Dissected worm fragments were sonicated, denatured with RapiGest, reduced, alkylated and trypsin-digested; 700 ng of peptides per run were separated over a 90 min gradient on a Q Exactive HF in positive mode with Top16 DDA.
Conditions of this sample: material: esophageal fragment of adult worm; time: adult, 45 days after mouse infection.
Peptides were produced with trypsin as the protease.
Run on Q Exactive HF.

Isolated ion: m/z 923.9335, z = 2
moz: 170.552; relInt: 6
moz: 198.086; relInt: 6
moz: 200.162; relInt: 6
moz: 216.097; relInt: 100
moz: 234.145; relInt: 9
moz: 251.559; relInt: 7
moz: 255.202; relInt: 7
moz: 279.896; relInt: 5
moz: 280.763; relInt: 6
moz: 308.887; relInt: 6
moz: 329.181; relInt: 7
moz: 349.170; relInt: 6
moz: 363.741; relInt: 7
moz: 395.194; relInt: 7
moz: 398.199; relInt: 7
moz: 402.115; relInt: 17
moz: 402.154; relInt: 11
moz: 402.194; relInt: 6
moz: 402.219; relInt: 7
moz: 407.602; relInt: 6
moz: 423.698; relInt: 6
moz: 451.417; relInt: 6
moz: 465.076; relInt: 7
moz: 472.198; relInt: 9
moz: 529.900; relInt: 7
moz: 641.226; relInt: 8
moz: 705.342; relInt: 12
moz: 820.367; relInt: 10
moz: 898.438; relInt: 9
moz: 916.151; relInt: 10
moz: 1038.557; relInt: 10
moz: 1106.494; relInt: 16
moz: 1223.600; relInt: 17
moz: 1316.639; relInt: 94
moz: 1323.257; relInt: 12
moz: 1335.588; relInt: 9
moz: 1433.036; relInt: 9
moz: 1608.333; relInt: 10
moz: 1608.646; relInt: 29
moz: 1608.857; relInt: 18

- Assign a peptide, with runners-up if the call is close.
  #1 TNISDPLSQADNEIDSK 99%

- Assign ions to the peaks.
  y(2) 234.145, y(3) 349.170, y(6) 705.342, y(7) 820.367, y(10) 1106.494, y(12) 1316.639, b(2) 216.097, b(3) 329.181, b(2)-18 198.086, b(4)-18 398.199

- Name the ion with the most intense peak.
  m/z: 216.097 | Ion: b(2) | Description: the first 2 residues (TN), charge 1+

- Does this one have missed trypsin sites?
  Zero missed sites.

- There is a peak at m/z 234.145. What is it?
  The ion y(2) gives the peak at m/z 234.145; it corresponds to the last 2 residues (SK), charge 1+.

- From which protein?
  phosphoinositide 5-phosphatase (A0A5K4F882), residues 1164 to 1180.